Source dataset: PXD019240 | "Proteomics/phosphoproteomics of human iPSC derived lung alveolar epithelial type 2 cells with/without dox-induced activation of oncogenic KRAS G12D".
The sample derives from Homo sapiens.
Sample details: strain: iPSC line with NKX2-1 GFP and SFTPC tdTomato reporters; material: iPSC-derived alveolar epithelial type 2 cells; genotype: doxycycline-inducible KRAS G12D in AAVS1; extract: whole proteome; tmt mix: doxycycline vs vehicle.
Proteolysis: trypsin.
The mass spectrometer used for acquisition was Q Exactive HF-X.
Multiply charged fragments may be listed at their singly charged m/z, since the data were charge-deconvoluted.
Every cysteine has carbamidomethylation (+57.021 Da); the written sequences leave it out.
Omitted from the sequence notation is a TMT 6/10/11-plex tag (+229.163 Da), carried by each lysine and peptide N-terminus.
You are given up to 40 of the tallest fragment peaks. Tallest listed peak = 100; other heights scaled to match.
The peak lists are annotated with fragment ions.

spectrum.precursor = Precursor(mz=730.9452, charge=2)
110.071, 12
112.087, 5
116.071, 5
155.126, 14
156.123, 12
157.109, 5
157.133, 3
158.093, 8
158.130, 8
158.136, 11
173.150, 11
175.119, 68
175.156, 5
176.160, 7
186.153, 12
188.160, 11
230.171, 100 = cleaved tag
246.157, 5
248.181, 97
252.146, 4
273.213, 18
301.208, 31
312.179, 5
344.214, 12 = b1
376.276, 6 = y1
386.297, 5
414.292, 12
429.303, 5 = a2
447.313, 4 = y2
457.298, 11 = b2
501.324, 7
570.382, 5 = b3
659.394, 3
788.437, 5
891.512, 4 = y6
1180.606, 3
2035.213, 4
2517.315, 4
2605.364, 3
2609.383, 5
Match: NLINQTTAK - 90%
Mods: only the fixed ones
Calculated monoisotopic mass: 1459.8764 Da
Precursor error: -0.4 ppm
Bond coverage: 5 of 8
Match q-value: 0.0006
Observed mass: 1459.876 Da
Residues the ladder does not order: N4-T7